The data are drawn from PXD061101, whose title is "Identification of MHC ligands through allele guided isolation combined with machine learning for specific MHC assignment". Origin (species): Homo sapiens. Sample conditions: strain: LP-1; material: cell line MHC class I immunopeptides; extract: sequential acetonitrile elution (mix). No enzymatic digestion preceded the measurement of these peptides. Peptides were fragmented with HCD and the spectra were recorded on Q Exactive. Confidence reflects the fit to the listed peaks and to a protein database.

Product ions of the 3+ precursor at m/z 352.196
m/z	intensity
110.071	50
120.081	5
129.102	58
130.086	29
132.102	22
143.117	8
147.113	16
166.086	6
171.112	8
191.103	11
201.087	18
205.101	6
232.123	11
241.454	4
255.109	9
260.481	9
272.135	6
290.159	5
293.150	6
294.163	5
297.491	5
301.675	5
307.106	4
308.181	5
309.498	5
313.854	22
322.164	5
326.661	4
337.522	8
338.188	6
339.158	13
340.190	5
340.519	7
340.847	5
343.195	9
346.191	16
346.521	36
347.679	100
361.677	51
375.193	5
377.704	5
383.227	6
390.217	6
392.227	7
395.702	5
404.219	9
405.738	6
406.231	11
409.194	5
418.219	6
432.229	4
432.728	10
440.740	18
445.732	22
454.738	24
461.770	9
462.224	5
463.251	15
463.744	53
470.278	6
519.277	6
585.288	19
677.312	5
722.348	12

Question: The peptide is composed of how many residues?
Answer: 8 residues in total.

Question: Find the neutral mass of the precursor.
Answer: Subtract 1.00728 from the m/z and multiply the result by 3: 1053.566 Da.

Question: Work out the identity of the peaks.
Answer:
110.071: imm H
129.102: y(1)-H2O
130.086: y(1)-NH3
147.113: y(1)
205.101: b(3)++
255.109: b(2)-NH3
272.135: b(2)
313.854: y(7)+++
339.158: b(5)-NH3++
346.191: precursor-H2O+++
346.521: precursor-NH3+++
392.227: y(6)++
395.702: b(6)-NH3++
404.219: b(6)++
409.194: b(3)
445.732: b(7)-H2O++
454.738: b(7)++
470.278: y(7)++
677.312: b(5)-NH3

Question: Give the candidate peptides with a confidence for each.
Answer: DRHERITK (0.99)